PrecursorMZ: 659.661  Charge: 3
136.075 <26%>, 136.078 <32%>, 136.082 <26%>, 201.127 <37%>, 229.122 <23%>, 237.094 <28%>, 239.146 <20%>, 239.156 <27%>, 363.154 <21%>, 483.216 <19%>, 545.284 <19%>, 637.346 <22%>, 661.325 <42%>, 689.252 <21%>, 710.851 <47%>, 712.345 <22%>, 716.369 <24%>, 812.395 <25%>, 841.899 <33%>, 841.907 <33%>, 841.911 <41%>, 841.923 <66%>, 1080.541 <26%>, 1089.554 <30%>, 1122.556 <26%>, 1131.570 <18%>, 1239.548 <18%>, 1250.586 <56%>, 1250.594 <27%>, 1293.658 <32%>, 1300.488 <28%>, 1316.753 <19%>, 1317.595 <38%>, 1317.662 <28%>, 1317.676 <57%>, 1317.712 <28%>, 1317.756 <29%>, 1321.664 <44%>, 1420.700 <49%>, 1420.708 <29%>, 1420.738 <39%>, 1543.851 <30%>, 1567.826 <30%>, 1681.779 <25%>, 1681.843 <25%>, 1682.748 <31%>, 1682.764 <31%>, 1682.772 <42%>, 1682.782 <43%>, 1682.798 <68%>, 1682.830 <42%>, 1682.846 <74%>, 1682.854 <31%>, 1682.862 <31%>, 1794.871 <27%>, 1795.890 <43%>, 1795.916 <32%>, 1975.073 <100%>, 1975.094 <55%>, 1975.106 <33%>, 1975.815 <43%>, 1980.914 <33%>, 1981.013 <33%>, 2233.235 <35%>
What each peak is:
1122.556  b(11)
1250.594  b(12)
1321.664  b(13)
661.325  b(13)^2
1420.708  b(14)
710.851  b(14)^2
1682.798  b(16)
841.911  b(16)^2
1795.890  b(17)
136.075  imm Y
Proposed peptide: GPSGQKTIHSEQAVFDIY 90%
Intensity explained: 18%
Cleavages seen: 6 of 17
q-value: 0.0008
Source protein: CD166 antigen (ALCAM, Q13740)

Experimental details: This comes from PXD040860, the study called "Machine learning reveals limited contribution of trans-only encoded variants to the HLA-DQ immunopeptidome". Derived from Homo sapiens. Experimental condition: run type: fraction series; strain: IHW09052; material: HLA-homozygous B lymphoblastoid cells; medium: RPMI with 15% fetal bovine serum and sodium pyruvate; extract: HLA-DQ-bound peptides (SPVL3 antibody affinity eluate); fraction: RP-HPLC fraction 22. Was there a digestion step? No, the peptides were measured without protease treatment. Instrument used: TripleTOF 5600.